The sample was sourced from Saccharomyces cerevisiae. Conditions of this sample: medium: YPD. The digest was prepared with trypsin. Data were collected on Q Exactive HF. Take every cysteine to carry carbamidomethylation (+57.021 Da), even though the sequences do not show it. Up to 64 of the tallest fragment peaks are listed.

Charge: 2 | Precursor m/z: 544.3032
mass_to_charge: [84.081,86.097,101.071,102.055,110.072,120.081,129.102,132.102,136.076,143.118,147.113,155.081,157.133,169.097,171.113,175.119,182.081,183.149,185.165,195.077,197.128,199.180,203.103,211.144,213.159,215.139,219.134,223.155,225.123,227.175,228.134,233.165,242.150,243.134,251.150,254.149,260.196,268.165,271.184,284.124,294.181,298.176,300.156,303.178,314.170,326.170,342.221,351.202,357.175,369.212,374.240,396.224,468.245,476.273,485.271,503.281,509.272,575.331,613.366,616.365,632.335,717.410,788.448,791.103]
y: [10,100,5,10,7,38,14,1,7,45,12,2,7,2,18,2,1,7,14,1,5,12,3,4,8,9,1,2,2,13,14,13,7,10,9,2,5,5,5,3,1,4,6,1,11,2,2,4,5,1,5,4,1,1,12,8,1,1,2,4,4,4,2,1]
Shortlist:
1. GLEATIENLK (99%)
Precursor error: -0.2 ppm; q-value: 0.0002; Organism: Saccharomyces cerevisiae
Peak assignments: 84.081 is imm. K-NH3, 86.097 is imm. L/I, 102.055 is imm. E, 129.102 is y1-H2O, 143.118 is a2, 147.113 is y1, 171.113 is b2, 197.128 is internal TI-H2O, 215.139 is internal TI, 225.123 is internal LE-H2O, 228.134 is internal NL, 243.134 is internal LE, 260.196 is y2, 300.156 is b3, 314.170 is internal LEA, 357.175 is internal IEN, 374.240 is y3, 485.271 is y4-H2O, 503.281 is y4, 616.365 is y5, 717.410 is y6, 788.448 is y7